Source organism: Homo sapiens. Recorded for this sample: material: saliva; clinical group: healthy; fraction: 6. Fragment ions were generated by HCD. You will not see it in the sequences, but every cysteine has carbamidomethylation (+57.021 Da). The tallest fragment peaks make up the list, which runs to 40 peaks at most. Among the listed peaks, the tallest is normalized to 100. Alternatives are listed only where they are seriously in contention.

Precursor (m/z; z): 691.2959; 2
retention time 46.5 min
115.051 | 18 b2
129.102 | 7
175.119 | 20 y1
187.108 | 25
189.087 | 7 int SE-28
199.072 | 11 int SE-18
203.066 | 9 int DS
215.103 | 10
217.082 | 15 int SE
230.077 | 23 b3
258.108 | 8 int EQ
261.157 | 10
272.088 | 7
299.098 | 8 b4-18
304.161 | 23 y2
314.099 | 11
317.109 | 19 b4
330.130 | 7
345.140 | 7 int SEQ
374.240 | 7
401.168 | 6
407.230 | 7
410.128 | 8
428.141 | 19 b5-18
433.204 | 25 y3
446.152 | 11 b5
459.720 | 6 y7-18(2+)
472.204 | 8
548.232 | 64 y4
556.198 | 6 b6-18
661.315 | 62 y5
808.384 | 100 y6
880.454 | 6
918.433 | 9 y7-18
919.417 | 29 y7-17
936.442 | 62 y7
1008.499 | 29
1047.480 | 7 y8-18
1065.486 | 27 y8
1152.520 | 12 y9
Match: GGDSEQFIDEER
Match confidence: 0.65
Close rivals: GGDSEQFLDEER (confidence 0.35)
Precursor neutral mass: 1380.577 Da